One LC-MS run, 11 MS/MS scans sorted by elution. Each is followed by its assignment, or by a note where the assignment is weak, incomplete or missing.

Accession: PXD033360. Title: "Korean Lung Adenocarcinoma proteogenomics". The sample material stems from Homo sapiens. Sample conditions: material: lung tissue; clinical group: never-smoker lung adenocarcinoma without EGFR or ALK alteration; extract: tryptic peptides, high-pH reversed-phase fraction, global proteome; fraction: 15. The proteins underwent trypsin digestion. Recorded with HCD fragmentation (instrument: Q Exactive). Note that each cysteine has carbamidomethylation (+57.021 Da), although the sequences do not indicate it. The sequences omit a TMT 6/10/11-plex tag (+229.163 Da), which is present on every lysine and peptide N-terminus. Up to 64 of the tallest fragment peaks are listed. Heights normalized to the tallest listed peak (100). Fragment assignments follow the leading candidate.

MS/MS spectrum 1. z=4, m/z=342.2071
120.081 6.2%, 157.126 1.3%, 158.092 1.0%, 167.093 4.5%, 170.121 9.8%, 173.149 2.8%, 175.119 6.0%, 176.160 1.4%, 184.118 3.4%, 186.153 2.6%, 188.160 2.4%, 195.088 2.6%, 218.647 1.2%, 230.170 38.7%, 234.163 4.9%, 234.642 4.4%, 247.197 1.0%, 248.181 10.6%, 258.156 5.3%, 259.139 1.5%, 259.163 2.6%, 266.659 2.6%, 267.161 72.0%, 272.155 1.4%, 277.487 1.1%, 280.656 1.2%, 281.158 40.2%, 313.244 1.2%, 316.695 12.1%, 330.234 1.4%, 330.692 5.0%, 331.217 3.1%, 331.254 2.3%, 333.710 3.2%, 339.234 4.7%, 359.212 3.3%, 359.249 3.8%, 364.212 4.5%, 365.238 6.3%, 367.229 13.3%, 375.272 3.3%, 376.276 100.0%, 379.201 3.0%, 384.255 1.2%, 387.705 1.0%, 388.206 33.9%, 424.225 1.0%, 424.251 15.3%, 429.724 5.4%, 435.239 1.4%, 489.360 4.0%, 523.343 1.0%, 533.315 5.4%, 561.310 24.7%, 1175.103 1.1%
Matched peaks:
376.276 → y1 +K
489.360 → y2 +L
367.229 → b1 +H
184.118 → b1²⁺
424.251 → b2 +G
561.310 → b3 +H
281.158 → b3²⁺
330.692 → b4²⁺ +V
388.206 → b5²⁺ +D
259.139 → b5³⁺
359.249 → y1-NH3
272.155 → b3-H2O²⁺
379.201 → b5-H2O²⁺
429.724 → b6-H2O²⁺
339.234 → a1
533.315 → a3
167.093 → internal GH-CO
195.088 → internal GH
230.170 → cleaved tag
Possible sequences: {"HGHVDTLK as its M+1 isotope": "near certain"}
Modifications: only the fixed ones; Elemental formula: C55[13C]8H103N15[15N]2O16; Theoretical neutral mass: 1363.7978 Da; Protein's organism: Homo sapiens; Residues the ladder does not order: none

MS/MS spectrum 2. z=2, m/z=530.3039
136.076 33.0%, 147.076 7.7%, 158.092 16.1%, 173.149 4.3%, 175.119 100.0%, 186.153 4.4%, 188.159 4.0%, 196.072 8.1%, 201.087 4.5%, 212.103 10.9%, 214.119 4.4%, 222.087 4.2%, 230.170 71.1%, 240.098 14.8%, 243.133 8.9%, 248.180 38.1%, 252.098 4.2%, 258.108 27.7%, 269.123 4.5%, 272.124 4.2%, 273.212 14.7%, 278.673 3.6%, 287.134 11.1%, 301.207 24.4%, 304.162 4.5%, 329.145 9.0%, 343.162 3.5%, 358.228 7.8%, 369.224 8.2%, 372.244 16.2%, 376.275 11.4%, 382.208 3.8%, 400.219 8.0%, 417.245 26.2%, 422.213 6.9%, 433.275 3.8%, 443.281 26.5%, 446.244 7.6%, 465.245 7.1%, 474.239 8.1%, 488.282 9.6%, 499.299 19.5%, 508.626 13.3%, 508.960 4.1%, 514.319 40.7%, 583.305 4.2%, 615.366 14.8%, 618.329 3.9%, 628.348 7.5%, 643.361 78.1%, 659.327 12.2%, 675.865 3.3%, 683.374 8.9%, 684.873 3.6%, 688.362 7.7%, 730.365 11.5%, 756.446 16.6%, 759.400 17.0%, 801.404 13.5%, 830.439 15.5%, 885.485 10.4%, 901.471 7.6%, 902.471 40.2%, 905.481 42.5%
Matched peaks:
175.119 → y1 +R
304.162 → y2 +E
417.245 → y3 +L
688.362 → y6 +AAE
759.400 → y7 +A
301.207 → b1 +A
372.244 → b2 +A
443.281 → b3 +A
514.319 → b4 +A
643.361 → b5 +E
756.446 → b6 +L
885.485 → b7 +E
158.092 → y1-NH3
287.134 → y2-NH3
400.219 → y3-NH3
273.212 → a1
615.366 → a5
201.087 → internal AE
214.119 → internal AAA
243.133 → internal EL
272.124 → internal AAE
343.162 → internal AAAE
230.170 → cleaved tag
Possible sequences: {"AAAAELER": "near certain"}
Modifications: only the fixed ones; Elemental formula: C42[13C]4H79N12[15N]O15; Theoretical neutral mass: 1058.5923 Da; Protein's organism: Homo sapiens; Residues the ladder does not order: none

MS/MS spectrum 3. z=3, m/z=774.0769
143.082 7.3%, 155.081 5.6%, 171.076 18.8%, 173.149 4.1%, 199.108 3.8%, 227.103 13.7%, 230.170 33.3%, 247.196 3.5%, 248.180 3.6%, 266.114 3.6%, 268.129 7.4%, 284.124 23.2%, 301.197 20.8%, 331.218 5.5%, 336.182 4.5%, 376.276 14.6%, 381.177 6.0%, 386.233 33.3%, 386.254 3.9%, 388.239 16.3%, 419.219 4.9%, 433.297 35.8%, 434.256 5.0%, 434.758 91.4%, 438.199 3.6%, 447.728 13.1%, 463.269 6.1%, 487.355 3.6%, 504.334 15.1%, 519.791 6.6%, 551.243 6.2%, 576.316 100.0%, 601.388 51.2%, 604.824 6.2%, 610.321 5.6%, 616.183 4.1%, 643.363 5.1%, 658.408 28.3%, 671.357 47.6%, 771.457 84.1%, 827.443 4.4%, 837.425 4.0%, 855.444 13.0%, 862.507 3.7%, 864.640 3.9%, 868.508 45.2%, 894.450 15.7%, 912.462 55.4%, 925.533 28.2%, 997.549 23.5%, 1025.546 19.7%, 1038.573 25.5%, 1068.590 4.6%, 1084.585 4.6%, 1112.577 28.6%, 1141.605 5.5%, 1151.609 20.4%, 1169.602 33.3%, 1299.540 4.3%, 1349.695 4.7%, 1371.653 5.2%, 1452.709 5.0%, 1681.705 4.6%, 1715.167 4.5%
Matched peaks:
376.276 → y1 +K
433.297 → y2 +G
504.334 → y3 +A
601.388 → y4 +P
301.197 → y4²⁺
658.408 → y5 +G
771.457 → y6 +P[Oxidation]
386.233 → y6²⁺
868.508 → y7 +P
434.758 → y7²⁺
925.533 → y8 +G
463.269 → y8²⁺
1038.573 → y9 +P[Oxidation]
519.791 → y9²⁺
576.316 → y10²⁺ +P[Oxidation]
604.824 → y11²⁺ +G
331.218 → b1 +T
388.239 → b2 +G
671.357 → b5 +P[Oxidation]P[Oxidation]G
855.444 → b7 +PS
912.462 → b8 +G
1025.546 → b9 +I
1112.577 → b10 +S
1169.602 → b11 +G
1452.709 → b14 +P[Oxidation]P[Oxidation]G
837.425 → b7-H2O
894.450 → b8-H2O
643.363 → a5
827.443 → a7
997.549 → a9
1084.585 → a10
1141.605 → a11
143.082 → internal GP[Oxidation]-CO
155.081 → internal GP
171.076 → internal GP[Oxidation]
199.108 → internal P[Oxidation]P[Oxidation]-CO
227.103 → internal P[Oxidation]P[Oxidation]
268.129 → internal P[Oxidation]GP
284.124 → internal GP[Oxidation]P[Oxidation]
381.177 → internal P[Oxidation]P[Oxidation]GP
438.199 → internal P[Oxidation]GPP[Oxidation]G
551.243 → internal P[Oxidation]P[Oxidation]GPP[Oxidation]G
230.170 → cleaved tag
Possible sequences: {"TGP[Oxidation]P[Oxidation]GPSGISGP[Oxidation]P[Oxidation]GPP[Oxidation]GPAGK": "likely"}

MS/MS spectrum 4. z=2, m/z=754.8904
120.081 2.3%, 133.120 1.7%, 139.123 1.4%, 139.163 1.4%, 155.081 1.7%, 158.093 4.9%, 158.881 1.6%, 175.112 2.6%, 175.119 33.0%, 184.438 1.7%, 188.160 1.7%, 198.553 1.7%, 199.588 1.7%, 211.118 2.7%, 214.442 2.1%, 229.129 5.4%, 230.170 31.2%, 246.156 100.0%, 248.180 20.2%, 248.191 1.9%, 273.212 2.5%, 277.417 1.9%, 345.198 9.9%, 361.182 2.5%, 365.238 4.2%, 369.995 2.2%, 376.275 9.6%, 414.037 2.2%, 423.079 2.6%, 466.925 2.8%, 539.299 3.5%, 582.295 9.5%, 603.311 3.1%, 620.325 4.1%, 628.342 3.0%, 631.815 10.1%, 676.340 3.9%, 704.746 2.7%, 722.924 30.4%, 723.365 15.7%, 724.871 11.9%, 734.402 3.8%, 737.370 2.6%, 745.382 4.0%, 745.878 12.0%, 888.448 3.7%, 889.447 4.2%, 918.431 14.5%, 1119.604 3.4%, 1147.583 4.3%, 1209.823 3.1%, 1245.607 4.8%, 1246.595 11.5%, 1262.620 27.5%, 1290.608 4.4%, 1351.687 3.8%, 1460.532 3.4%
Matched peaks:
175.119 → y1 +R
246.156 → y2 +A
361.182 → y3 +D
603.311 → y5 +LE
888.448 → y7 +RE
582.295 → y9²⁺ +FQ
345.198 → b1 +D
620.325 → b3 +FQ
1147.583 → b7
1262.620 → b8 +D
631.815 → b8²⁺
158.093 → y1-NH3
229.129 → y2-NH3
1245.607 → b8-NH3
1119.604 → a7
745.382 → precursor-H2O²⁺
745.878 → precursor-NH3²⁺
120.081 → imm(F)
230.170 → cleaved tag
889.447 → y7+i
Possible sequences: {"DFQRELEDAR as its M+1 isotope": "near certain"}
Modifications: only the fixed ones; Elemental formula: C61[13C]4H103N18[15N]O22; Theoretical neutral mass: 1506.7630 Da; Protein's organism: Homo sapiens; Residues the ladder does not order: F2-Q3, R4-E5, L6-E7

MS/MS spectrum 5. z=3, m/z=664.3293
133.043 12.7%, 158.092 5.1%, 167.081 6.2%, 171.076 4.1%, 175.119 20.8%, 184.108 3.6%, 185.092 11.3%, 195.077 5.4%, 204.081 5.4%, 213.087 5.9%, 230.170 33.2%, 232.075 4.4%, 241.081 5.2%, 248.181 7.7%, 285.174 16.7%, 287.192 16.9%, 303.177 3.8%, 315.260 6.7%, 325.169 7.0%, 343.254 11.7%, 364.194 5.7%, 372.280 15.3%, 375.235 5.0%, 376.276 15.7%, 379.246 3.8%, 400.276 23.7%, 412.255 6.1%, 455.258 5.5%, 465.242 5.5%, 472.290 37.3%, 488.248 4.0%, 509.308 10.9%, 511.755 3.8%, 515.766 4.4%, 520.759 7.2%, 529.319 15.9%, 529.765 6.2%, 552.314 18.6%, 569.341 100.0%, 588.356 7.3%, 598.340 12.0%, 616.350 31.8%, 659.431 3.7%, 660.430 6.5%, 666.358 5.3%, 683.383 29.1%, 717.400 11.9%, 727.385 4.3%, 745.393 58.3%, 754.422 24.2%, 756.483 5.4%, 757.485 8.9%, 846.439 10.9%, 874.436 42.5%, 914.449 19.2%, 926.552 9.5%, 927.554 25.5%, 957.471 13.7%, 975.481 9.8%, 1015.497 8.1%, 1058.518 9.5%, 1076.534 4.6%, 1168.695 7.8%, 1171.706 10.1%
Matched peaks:
175.119 → y1 +R
375.235 → y3 +SL
569.341 → y5 +PP
285.174 → y5²⁺
683.383 → y6 +N
754.422 → y7 +A
914.449 → y8 +C
1015.497 → y9 +T
343.254 → b1 +L
529.319 → b3 +EG
616.350 → b4 +S
745.393 → b5 +E
874.436 → b6 +E
975.481 → b7 +T
1076.534 → b8 +T
158.092 → y1-NH3
455.258 → y4-NH3
552.314 → y5-NH3
666.358 → y6-NH3
598.340 → b4-H2O
727.385 → b5-H2O
957.471 → b7-H2O
1058.518 → b8-H2O
315.260 → a1
588.356 → a4
717.400 → a5
846.439 → a6
167.081 → internal PS-H2O
185.092 → internal PS
204.081 → internal CA-CO
232.075 → internal CA
133.043 → imm(C(cam))
230.170 → cleaved tag
Possible sequences: {"LEGSEETTCANPPSLR as its M+1 isotope": "near certain"}
Modifications: only the fixed ones; Elemental formula: C79[13C]4H137N22[15N]O31S; Theoretical neutral mass: 1988.9676 Da; Protein's organism: Homo sapiens; Residues the ladder does not order: E2-G3, S14-L15

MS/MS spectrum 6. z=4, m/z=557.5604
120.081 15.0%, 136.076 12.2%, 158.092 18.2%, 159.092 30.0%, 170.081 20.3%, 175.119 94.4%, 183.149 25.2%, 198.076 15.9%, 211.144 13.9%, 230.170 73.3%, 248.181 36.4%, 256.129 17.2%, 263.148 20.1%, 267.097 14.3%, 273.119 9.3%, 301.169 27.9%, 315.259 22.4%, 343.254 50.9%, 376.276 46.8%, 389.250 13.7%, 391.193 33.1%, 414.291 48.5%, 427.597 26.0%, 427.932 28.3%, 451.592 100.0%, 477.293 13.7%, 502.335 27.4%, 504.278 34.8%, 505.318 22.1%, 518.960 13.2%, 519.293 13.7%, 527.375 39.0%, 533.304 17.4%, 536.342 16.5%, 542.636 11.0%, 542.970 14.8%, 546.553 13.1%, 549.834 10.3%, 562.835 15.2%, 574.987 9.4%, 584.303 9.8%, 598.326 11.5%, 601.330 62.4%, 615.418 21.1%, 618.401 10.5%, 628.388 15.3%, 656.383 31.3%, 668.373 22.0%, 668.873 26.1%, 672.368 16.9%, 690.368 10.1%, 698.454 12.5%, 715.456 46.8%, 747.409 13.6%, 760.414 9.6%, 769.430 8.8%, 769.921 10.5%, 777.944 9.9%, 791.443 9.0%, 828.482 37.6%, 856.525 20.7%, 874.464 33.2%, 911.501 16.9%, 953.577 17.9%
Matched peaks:
175.119 → y1 +R
391.193 → y3 +TD
504.278 → y4 +L
601.330 → y5 +P
301.169 → y5²⁺
672.368 → y6 +A
874.464 → y8 +TT
343.254 → b1 +L
414.291 → b2 +A
527.375 → b3 +L
828.482 → b5 +WD
451.592 → b9³⁺
518.960 → b11³⁺ +TT
542.636 → b12³⁺ +A
574.987 → b13³⁺ +P
158.092 → y1-NH3
273.119 → y2-NH3
584.303 → y5-NH3
668.373 → b9-NH3²⁺
315.259 → a1
183.149 → internal PL-CO
211.144 → internal PL
159.092 → imm(W)
230.170 → cleaved tag
519.293 → b11³⁺+i
542.970 → b12³⁺+i
668.873 → b9-NH3²⁺+i
Possible sequences: {"LALWDRRPDTTAPLTDR as its M+1 isotope": "near certain"}
Modifications: only the fixed ones; Elemental formula: C95[13C]4H161N28[15N]O29; Theoretical neutral mass: 2225.2120 Da; Protein's organism: Homo sapiens; Residues the ladder does not order: W4-D5, R6-D9, T15-D16

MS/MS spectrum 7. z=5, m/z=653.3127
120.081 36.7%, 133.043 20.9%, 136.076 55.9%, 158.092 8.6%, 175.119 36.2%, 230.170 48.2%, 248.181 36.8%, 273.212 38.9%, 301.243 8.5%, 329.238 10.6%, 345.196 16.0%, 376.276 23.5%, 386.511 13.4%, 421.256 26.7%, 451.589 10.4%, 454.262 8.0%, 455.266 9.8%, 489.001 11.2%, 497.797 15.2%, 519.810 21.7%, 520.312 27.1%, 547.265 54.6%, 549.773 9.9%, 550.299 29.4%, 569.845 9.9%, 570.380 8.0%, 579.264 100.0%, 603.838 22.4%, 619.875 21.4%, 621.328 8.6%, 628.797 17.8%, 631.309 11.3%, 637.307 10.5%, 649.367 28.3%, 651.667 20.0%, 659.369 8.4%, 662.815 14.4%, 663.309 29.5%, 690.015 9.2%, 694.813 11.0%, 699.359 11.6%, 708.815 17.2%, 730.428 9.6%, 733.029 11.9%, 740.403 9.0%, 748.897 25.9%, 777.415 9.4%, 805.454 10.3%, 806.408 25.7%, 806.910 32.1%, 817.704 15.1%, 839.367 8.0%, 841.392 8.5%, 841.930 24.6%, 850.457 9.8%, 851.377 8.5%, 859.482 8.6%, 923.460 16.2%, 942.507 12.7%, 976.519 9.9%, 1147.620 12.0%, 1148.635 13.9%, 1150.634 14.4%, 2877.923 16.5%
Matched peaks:
175.119 → y1 +R
421.256 → y3 +FV
550.299 → y4 +E
649.367 → y5 +V
805.454 → y7 +GV
699.359 → y12²⁺
748.897 → y13²⁺ +V
806.408 → y14²⁺ +D
841.930 → y15²⁺ +A
923.460 → y16²⁺ +Y
345.196 → b1 +D
579.264 → b8²⁺
386.511 → b8³⁺
628.797 → b9²⁺ +V
708.815 → b10²⁺ +C
158.092 → y1-NH3
730.428 → y6-H2O
454.262 → a2
120.081 → imm(F)
133.043 → imm(C(cam))
136.076 → imm(Y)
230.170 → cleaved tag
806.910 → y14²⁺+i
Possible sequences: {"DHM[Oxidation]REAGDVCYADVYRDGTGVVEFVR as its M+1 isotope": "near certain"}
Modifications: oxidation on M3; Elemental formula: C136[13C]4H214N39[15N]O46S2; Theoretical neutral mass: 3260.5182 Da; Protein's organism: Homo sapiens; Residues the ladder does not order: H2-D8, Y15-T19, G20-V21, F24-V25

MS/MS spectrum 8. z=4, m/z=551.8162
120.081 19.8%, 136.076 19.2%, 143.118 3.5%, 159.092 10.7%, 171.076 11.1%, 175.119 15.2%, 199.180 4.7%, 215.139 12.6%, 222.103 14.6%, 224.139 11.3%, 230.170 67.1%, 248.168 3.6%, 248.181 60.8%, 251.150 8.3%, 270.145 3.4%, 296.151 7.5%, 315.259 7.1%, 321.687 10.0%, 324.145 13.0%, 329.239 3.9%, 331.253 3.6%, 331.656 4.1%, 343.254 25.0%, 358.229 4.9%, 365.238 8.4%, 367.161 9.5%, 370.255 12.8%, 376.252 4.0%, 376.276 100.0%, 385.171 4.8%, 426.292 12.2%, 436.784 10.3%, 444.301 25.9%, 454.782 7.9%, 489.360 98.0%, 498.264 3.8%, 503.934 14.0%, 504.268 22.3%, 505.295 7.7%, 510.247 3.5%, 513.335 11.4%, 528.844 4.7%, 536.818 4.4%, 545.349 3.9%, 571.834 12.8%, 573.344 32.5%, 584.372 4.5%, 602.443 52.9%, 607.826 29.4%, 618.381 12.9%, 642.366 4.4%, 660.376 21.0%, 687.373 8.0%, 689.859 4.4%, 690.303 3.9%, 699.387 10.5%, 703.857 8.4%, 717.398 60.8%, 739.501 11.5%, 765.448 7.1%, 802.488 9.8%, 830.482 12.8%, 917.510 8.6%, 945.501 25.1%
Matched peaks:
376.276 → y1 +K
489.360 → y2 +I
602.443 → y3 +L
739.501 → y4 +H
370.255 → y4²⁺
687.373 → y9²⁺
343.254 → b1 +L
444.301 → b2 +T
573.344 → b3 +E
660.376 → b4 +S
717.398 → b5 +G
830.482 → b6 +L
917.510 → b7 +S
454.782 → y5-NH3²⁺
426.292 → b2-H2O
642.366 → b4-H2O
699.387 → b5-H2O
315.259 → a1
545.349 → a3
802.488 → a6
251.150 → internal HL
296.151 → internal WH-CO
324.145 → internal WH
159.092 → imm(W)
230.170 → cleaved tag
Possible sequences: {"LTESGLSM[Oxidation]VDWHLIK as its M+1 isotope": "very likely", "LTESGLSMVDW[Oxidation]HLIK as its M+1 isotope": "long shot"}
Too few site-determining ions to place the modification firmly.
Modifications: oxidation on M8; Elemental formula: C94[13C]8H165N21[15N]2O28S; Theoretical neutral mass: 2202.2124 Da; Protein's organism: Homo sapiens; Residues the ladder does not order: M8-W11

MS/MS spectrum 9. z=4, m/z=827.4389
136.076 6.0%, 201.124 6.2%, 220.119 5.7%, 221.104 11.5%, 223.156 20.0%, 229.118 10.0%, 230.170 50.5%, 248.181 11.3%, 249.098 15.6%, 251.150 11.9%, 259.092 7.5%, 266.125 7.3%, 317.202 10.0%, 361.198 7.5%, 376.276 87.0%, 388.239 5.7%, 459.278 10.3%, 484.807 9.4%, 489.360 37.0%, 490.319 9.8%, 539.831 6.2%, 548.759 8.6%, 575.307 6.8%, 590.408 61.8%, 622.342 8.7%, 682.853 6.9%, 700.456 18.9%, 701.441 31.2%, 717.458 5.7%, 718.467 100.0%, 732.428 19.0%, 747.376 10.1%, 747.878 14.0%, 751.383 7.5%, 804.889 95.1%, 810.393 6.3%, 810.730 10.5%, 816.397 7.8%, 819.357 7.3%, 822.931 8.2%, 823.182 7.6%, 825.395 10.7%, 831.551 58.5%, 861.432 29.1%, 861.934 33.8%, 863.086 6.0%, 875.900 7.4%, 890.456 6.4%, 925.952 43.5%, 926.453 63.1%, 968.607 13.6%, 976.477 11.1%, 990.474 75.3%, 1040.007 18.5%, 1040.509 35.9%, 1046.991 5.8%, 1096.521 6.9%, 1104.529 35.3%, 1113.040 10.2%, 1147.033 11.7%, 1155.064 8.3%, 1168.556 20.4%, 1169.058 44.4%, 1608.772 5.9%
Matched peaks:
376.276 → y1 +K
489.360 → y2 +I
590.408 → y3 +T
718.467 → y4 +Q
831.551 → y5 +I
968.607 → y6 +H
484.807 → y6²⁺
317.202 → b1 +S
388.239 → b2 +A
459.278 → b3 +A
622.342 → b4 +Y
751.383 → b5 +E
575.307 → b8²⁺ +RLE
682.853 → b10²⁺ +NT
747.376 → b11²⁺ +E
1608.772 → b12 +D
804.889 → b12²⁺
861.432 → b13²⁺ +I
925.952 → b14²⁺ +E
990.474 → b15²⁺ +E
1040.007 → b16²⁺ +V
1104.529 → b17²⁺ +E
1168.556 → b18²⁺ +Q
700.456 → y4-H2O
701.441 → y4-NH3
539.831 → y7-H2O²⁺
890.456 → b6-NH3
201.124 → internal DI-CO
223.156 → internal HI-CO
229.118 → internal DI
251.150 → internal HI
259.092 → internal EE
266.125 → internal QH
136.076 → imm(Y)
230.170 → cleaved tag
747.878 → b11²⁺+i
861.934 → b13²⁺+i
926.453 → b14²⁺+i
1040.509 → b16²⁺+i
1169.058 → b18²⁺+i
Possible sequences: {"SAAYERLENTEDIEEVEQHIQTIK as its M+3 isotope": "near certain"}
Modifications: only the fixed ones; Elemental formula: C137[13C]8H233N35[15N]2O50; Theoretical neutral mass: 3302.7036 Da; Protein's organism: Homo sapiens; Residues the ladder does not order: R6-E8, N9-T10

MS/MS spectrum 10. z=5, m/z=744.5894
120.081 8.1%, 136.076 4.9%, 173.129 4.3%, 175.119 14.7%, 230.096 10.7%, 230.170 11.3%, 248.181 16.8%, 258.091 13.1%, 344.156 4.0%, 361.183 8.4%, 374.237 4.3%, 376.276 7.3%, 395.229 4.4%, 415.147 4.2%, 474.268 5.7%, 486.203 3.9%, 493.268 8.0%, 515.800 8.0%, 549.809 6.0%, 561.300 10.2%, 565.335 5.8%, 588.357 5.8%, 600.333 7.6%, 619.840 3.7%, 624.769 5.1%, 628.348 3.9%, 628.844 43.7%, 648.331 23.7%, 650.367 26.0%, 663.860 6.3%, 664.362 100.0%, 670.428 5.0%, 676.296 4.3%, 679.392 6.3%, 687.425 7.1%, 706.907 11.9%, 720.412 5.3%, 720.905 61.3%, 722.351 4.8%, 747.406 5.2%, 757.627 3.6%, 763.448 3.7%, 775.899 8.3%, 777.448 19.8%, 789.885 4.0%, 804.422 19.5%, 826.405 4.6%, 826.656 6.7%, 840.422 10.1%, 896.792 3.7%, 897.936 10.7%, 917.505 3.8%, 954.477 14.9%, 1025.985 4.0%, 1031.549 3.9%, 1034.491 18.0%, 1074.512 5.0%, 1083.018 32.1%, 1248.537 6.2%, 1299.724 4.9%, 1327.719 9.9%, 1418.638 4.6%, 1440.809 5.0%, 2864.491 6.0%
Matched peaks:
175.119 → y1 +R
361.183 → y3 +GE
474.268 → y4 +L
561.300 → y5 +S
648.331 → y6 +S
747.406 → y7 +V
804.422 → y8 +G
917.505 → y9 +L
1031.549 → y10 +N
775.899 → y14²⁺
840.422 → y15²⁺ +E
897.936 → y16²⁺ +D
954.477 → y17²⁺ +L
1034.491 → y18²⁺ +C
1083.018 → y19²⁺ +P
722.351 → y19³⁺
493.268 → b6²⁺
549.809 → b7²⁺ +I
600.333 → b8²⁺ +T
628.844 → b9²⁺ +G
1327.719 → b10 +A
664.362 → b10²⁺
1440.809 → b11 +L
720.905 → b11²⁺
777.448 → b12²⁺ +L
344.156 → y3-NH3
1025.985 → y18-NH3²⁺
1074.512 → y19-NH3²⁺
619.840 → b9-H2O²⁺
1299.724 → a10
230.096 → internal PC-CO
258.091 → internal PC
486.203 → internal PCLD
120.081 → imm(F)
230.170 → cleaved tag
Possible sequences: {"NIRENEITGALLPCLDESRFENLGVSSLGER as its M+1 isotope": "near certain"}
Modifications: only the fixed ones; Elemental formula: C155[13C]4H262N45[15N]O54S; Theoretical neutral mass: 3716.8995 Da; Protein's organism: Homo sapiens; Residues the ladder does not order: N1-E6, S18-E21, G29-E30

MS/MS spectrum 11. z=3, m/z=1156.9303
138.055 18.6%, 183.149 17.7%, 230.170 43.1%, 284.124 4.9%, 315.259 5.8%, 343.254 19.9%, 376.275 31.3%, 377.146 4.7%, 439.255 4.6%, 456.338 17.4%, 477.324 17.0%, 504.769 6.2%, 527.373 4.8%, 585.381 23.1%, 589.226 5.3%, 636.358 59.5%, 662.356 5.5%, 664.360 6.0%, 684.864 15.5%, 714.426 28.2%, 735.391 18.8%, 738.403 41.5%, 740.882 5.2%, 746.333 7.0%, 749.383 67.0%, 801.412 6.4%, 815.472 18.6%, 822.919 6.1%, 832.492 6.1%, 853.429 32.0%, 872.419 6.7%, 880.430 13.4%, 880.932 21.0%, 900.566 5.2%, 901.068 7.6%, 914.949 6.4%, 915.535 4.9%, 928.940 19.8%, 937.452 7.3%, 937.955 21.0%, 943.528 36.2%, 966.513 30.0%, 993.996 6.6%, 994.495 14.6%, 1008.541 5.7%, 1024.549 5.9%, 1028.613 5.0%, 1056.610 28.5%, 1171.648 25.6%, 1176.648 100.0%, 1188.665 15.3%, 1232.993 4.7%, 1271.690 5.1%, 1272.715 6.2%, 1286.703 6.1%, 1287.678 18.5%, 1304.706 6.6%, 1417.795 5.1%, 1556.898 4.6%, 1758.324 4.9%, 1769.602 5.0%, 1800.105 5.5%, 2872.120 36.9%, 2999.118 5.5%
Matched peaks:
376.275 → y1 +K
477.324 → y2 +T
738.403 → y4 +TC
853.429 → y5 +D
966.513 → y6 +I
1176.648 → y8 +PI
1304.706 → y9 +Q
1417.795 → y10 +L
343.254 → b1 +L
456.338 → b2 +L
585.381 → b3 +E
714.426 → b4 +E
815.472 → b5 +T
943.528 → b6 +Q
1056.610 → b7 +L
1171.648 → b8 +D
1286.703 → y9-H2O
1287.678 → y9-NH3
315.259 → a1
915.535 → a6
1028.613 → a7
377.146 → internal FDN
439.255 → internal PIID
230.170 → cleaved tag
Possible sequences: {"LLEETQLDM[Oxidation]NEFDNLLQPIIDTCTK as its M+1 isotope": "very likely"}
Modifications: oxidation on M9; Elemental formula: C145[13C]8H249N33[15N]2O51S2; Theoretical neutral mass: 3466.7617 Da; Protein's organism: Homo sapiens; Residues the ladder does not order: M9-L15, P18-I19, T22-C23